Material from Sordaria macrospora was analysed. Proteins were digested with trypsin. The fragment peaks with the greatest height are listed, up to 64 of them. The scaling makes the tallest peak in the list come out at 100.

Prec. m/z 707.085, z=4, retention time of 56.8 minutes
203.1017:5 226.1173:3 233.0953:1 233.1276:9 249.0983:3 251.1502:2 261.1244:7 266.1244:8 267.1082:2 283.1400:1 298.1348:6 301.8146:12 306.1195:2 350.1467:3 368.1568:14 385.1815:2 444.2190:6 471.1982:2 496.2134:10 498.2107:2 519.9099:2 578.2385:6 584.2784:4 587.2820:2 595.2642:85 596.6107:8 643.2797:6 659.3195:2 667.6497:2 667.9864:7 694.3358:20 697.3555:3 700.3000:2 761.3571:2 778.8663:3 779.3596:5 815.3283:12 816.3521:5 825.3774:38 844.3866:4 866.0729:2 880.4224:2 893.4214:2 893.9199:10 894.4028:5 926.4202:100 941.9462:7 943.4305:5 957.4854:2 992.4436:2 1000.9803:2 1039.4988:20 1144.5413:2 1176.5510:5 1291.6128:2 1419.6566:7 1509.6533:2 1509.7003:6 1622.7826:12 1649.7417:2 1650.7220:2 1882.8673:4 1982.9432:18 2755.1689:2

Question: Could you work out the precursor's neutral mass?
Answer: A neutral mass of 2824.311 Da follows from (m/z − 1.00728) × 4.

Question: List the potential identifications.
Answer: {"TEHQFGDKPYLGFEHITMVPYC(cam)R": "high, 99%"}

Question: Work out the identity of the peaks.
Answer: 498.2107 [y3+]; 595.2642 [y4+]; 298.1348 [y4++]; 694.3358 [y5+]; 825.3774 [y6+]; 926.4202 [y7+]; 1039.4988 [y8+]; 1176.5510 [y9+]; 1509.7003 [y12+]; 1622.7826 [y13+]; 893.4214 [y14++]; 1882.8673 [y15+]; 941.9462 [y15++]; 368.1568 [b3+]; 496.2134 [b4+]; 643.2797 [b5+]; 700.3000 [b6+]; 815.3283 [b7+]; 943.4305 [b8+]; 1649.7417 [b14+]; 893.9199 [b15++]; 1000.9803 [b17++]; 667.6497 [b17+++]; 578.2385 [y4-NH3+]; 350.1467 [b3-H2O+]; 1982.9432 [b17-H2O+]; 203.1017 [a2+]; 233.0953 [int(TM)]; 233.1276 [int(PY-CO)]; 249.0983 [int(EH-H2O)]; 251.1502 [int(HI)]; 261.1244 [int(PY)]; 266.1244 [int(HQ)]; 267.1082 [int(EH)]; 471.1982 [int(GFEH)]